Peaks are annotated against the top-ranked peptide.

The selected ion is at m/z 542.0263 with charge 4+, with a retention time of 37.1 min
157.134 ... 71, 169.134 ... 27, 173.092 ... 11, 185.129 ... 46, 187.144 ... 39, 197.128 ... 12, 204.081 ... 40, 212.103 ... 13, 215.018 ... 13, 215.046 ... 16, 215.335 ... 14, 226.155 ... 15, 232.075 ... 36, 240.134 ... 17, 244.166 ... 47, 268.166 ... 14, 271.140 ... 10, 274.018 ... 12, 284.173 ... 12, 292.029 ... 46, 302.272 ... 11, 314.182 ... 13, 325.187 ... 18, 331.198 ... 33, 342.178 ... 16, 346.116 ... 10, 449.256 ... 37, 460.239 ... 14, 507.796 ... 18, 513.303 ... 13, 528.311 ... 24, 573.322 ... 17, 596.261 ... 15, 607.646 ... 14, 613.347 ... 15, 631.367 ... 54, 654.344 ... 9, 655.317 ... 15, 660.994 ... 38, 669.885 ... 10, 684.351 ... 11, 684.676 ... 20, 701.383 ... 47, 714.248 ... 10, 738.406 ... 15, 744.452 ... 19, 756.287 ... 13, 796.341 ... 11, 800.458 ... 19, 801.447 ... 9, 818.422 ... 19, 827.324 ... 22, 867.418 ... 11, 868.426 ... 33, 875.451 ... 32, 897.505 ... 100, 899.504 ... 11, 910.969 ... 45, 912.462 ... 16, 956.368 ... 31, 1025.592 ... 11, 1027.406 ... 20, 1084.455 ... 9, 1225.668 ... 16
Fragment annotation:
897.51 → y8
157.13 → a2
244.17 → y2
701.38 → y6
185.13 → b2
910.97 → y16(2+)
204.08 → int AC[+57.0215]-CO
660.99 → y17(3+)
449.26 → y8(2+)
232.08 → int AC[+57.0215]
331.20 → y3
875.45 → y15(2+)
169.13 → int PV-CO
827.32 → b7
684.68 → y18(3+)
818.42 → y14(2+)
800.46 → y7
325.19 → int PVQ
573.32 → y5
1225.67 → y11
226.16 → y2-H2O
738.41 → y13(2+)
613.35 → y11(2+)
607.65 → y16(3+)
460.24 → y4
513.30 → y9(2+)
197.13 → int PV
684.35 → y6-NH3
1025.59 → y9
669.89 → y12(2+)
346.12 → int C[+57.0215]AN
654.34 → int PVQIES
Assignment: IAC[+57.0215]ANC[+57.0215]HLAEKPVQIESPK
Confidence: almost certain
Formula: C92H153N27O29S2 | Calculated mass: 2164.0769 Da | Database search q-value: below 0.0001 | Source protein: Cytochrome f (petA, D1J7B1) | Taxon: Ectocarpus siliculosus

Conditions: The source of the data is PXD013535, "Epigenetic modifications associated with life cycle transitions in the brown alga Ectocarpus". Material from Ectocarpus siliculosus was analysed. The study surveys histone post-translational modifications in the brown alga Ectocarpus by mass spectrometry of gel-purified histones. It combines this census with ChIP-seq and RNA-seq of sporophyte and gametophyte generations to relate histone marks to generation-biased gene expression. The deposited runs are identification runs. Peptides were generated by digestion with trypsin. The fragmentation method was HCD, and the measurements were made on Q Exactive HF-X.